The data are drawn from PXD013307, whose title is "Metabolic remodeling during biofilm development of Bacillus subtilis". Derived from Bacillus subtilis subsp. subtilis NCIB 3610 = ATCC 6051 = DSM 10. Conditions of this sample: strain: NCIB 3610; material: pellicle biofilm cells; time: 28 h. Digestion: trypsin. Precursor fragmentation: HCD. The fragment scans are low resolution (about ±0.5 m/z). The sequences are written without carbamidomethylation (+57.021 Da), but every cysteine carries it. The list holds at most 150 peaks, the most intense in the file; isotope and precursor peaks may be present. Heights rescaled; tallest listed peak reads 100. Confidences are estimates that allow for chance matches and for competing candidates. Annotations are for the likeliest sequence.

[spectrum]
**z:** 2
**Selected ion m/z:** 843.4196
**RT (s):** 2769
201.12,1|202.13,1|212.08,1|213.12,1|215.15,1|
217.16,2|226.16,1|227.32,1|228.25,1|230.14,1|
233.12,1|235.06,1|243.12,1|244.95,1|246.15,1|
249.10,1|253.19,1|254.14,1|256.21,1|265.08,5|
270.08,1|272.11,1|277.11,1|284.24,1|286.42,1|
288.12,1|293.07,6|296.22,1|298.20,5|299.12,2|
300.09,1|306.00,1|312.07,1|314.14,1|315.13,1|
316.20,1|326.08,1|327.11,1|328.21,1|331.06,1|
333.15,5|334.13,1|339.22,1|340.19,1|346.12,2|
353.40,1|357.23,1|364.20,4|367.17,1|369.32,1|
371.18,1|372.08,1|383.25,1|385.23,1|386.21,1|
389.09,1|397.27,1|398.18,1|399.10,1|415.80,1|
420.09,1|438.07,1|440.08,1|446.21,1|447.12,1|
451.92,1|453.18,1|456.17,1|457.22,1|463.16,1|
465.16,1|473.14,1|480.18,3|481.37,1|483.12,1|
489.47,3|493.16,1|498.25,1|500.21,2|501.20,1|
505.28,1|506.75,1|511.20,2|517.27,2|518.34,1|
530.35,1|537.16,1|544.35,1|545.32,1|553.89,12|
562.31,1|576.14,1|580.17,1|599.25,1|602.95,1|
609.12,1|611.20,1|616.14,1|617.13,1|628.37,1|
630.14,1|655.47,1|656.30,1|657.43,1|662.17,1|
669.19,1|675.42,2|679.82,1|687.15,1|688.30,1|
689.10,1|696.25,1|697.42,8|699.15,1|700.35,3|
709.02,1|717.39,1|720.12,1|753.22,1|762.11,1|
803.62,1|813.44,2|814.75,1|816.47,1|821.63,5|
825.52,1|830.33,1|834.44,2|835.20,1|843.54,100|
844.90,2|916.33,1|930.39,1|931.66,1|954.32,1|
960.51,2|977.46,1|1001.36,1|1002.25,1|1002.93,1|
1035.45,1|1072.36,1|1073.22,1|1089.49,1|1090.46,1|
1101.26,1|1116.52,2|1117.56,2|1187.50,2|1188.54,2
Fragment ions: 265.08 (a2); 293.07 (b2); 314.14 (y2-NH3); 331.06 (y2); 346.12 (b3-H2O); 364.20 (b3); 447.12 (b4-H2O); 465.16 (b4); 489.47 (y7^2); 500.21 (y3-NH3); 501.20 (y3-NH3 isotope); 517.27 (y3); 553.89 (y8^2); 580.17 (b5); 599.25 (y4-NH3); 616.14 (y4); 617.13 (y4 isotope); 697.42 (y11^2); 700.35 (y5-NH3); 717.39 (y5); 813.44 (y6-NH3); 834.44 (precursor-H2O^2); 960.51 (y7-NH3); 977.46 (y7)
Ranked matches:
#1 YEATDEFLTVWRR | almost certain
Modifications: none; Chemical formula: C77H112N20O23; Monoisotopic mass: 1684.8209 Da; Intensity explained: 22%; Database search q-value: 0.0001; Protein match: Alkanesulfonate monooxygenase (ssuD, P40402); Observed mass: 1684.825 Da; Order not fixed by the main ion series: Y1-E2, F7-L8